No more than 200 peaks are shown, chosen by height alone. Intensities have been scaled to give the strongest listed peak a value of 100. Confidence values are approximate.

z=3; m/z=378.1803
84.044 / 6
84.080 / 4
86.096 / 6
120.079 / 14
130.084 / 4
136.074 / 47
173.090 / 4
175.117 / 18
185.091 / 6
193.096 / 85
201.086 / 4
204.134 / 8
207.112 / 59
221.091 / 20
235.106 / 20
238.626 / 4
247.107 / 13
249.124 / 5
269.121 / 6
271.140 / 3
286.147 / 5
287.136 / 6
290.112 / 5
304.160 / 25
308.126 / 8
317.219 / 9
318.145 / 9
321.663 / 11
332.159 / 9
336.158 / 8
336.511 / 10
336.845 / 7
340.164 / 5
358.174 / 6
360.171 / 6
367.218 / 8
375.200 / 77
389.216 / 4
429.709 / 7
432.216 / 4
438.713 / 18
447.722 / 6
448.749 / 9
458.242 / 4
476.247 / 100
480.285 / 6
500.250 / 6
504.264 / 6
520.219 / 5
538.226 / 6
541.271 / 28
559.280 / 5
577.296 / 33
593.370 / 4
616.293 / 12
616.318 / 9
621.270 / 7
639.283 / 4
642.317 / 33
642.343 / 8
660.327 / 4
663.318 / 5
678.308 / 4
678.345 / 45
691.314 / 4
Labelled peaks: y1+ 175.117, y2+ 304.160, y3+ 375.200, y4+ 476.247, y4++ 238.626, y5+ 577.296, y6+ 678.345, b2+ 221.091, b3+ 308.126, y2-H2O+ 286.147, y2-NH3+ 287.136, y3-NH3+ 358.174, y4-H2O+ 458.242, y5-H2O+ 559.280, y6-H2O+ 660.327, y8-H2O++ 447.722, b3-H2O+ 290.112, b5-H2O+ 538.226, b6-H2O+ 639.283, a2+ 193.096, internal TA 173.090, internal AE 201.086, internal SF-CO 207.112, internal SF 235.106, internal FT 249.124, internal SFT-H2O 318.145, internal SFT 336.158, immonium E-H2O 84.044, immonium F 120.079, immonium Y 136.074
Sequence: GYSFTTTAER
Confidence: 99%
Elemental formula: C49H73N13O18
Error: -0.5 ppm
Matched intensity: 69%
Measured neutral mass: 1131.519 Da
Residues the ladder does not order: G1-Y2

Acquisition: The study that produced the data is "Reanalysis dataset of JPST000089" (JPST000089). The sample was prepared from Homo sapiens. Conditions of this sample: strain: TIG-120; material: dermal fibroblast cells. enzyme=trypsin. The instrument in this experiment was TripleTOF 5600.